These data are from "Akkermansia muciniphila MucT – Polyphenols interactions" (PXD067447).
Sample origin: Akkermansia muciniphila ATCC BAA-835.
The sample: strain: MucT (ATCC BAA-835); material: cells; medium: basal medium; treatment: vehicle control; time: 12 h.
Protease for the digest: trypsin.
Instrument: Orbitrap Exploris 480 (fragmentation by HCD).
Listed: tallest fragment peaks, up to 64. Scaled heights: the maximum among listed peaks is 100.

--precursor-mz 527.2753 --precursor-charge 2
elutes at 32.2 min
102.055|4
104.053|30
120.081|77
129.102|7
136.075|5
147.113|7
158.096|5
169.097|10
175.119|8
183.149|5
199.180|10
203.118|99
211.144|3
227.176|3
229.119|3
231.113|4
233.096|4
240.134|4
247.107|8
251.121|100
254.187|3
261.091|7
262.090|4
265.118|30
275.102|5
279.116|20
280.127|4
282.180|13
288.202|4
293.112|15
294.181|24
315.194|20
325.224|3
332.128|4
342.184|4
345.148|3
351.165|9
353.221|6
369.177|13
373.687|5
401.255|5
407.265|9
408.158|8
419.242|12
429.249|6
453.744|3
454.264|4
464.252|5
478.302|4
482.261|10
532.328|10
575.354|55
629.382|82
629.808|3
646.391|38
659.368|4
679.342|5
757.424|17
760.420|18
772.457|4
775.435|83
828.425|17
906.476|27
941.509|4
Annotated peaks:
102.055 → imm E
104.053 → imm M
120.081 → imm F
129.102 → y1-18
147.113 → y1
169.097 → int AP
233.096 → int ME-28
240.134 → int APA
251.121 → a2
261.091 → int ME
279.116 → b2
282.180 → int PAI
294.181 → y2
332.128 → int MEA
353.221 → int APAI
369.177 → int EAPA
407.265 → y3
408.158 → b3
429.249 → int PAIF
453.744 → y8^2
478.302 → y4
575.354 → y5
646.391 → y6
757.424 → y7-18
775.435 → y7
906.476 → y8
Interpretation: FMEAPAIFK
Conf.: 0.99
Modifications: none
Mass error: -0.4 ppm
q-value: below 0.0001
Organism: Akkermansia muciniphila
Observed mass: 1052.536 Da